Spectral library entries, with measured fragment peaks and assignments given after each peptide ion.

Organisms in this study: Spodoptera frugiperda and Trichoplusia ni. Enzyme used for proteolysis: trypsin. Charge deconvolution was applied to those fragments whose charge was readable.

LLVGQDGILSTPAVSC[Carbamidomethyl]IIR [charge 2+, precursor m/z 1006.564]
(110.071,6)
(120.081,13)
(129.102,9)
(136.076,11)
(147.112,7)
(174.124,6)
(175.119,24) y1+
(183.149,6)
(185.165,7) internal LV-CO
(186.087,10) internal GQ
(199.180,38) a2+
(201.123,7) internal LS
(213.160,7) internal LV
(227.175,60) b2+
(229.118,10)
(258.146,5) internal AVS
(263.067,8)
(285.156,15) internal VGQ
(286.138,10) internal DGI
(299.172,8)
(301.115,6) internal GQD
(353.219,7)
(369.175,14)
(397.171,11)
(398.241,5) internal LVGQ
(399.225,8) internal DGIL
(426.197,8)
(454.194,6)
(466.303,6)
(648.349,22) y5+
(683.370,6) b7+
(915.507,100) y8+
(972.525,6)
(1016.553,31) y9+
(1103.587,100) y10+
(1216.671,90) y11+
(1329.752,17) y12+
(1386.777,39) y13+
(1501.806,64) y14+
(1686.887,18) y16+
Chance of being right: 0.99